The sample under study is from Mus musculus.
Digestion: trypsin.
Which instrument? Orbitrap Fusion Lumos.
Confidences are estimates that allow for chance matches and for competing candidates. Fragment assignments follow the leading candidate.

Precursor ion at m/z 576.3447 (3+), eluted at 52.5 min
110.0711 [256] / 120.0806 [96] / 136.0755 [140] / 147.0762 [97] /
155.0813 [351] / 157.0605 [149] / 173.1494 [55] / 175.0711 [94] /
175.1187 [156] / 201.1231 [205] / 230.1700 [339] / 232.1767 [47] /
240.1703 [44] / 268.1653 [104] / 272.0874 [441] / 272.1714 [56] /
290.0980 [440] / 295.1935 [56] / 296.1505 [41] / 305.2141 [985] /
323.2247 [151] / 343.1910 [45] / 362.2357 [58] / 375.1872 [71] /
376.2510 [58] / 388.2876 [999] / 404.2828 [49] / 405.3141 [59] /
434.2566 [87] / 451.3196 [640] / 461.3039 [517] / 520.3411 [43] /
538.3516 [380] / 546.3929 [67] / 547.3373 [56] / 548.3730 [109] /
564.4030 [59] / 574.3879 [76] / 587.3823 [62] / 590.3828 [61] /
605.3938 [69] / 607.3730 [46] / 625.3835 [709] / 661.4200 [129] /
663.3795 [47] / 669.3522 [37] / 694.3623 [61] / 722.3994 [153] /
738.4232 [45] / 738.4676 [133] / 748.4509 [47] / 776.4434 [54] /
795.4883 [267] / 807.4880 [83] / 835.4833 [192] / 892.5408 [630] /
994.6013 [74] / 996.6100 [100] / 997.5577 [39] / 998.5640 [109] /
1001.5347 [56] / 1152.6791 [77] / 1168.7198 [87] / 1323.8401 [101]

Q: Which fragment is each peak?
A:
y1: 451.32
y2: 538.35
y3: 625.38
y4: 738.47
y5: 795.49
y6: 892.54
y10³⁺: 547.34
b2: 175.07
b3: 290.10
b5: 835.48
y2-H2O: 520.34
y3-H2O: 607.37
b2-H2O: 157.06
b3-H2O: 272.09
a2: 147.08
a5: 807.49
int. PGL: 268.17
int. K[+304.2071]PG: 587.38
int. DIK[+304.2071]: 661.42
int. SDIK[+304.2071]: 748.45
intact tag: 305.21

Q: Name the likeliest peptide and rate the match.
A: SSDIK[+304.2071]PGLSSK[+304.2071]
Match probability: 0.99
Could also be: none